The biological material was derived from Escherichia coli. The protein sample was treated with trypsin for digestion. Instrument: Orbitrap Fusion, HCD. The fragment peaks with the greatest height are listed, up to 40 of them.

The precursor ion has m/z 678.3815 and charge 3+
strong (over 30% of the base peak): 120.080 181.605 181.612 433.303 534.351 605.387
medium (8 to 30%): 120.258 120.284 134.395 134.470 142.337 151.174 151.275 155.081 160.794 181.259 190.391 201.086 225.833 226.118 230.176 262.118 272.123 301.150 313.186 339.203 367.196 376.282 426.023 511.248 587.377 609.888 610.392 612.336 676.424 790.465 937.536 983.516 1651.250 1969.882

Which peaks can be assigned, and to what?
* 376.282 = y1 +K[+229.1629]
* 433.303 = y2 +G
* 534.351 = y3 +T
* 605.387 = y4 +A
* 676.424 = y5 +A
* 790.465 = y6 +N
* 937.536 = y7 +F
* 201.086 = b2 +EA
* 272.123 = b3 +A
* 612.336 = b6 +IQV
* 983.516 = b10
* 587.377 = y4-H2O
* 367.196 = b4-H2O
* 262.118 = FN internal
* 301.150 = VSN internal
* 313.186 = AIQ internal
* 120.080 = immonium F

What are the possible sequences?
* EAAIQVSNVAIFNAATGK[+229.1629]	0.99

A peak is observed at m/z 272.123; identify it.
m/z 272.123 is due to b3, that is, the first 3 residues (EAA), charge 1+.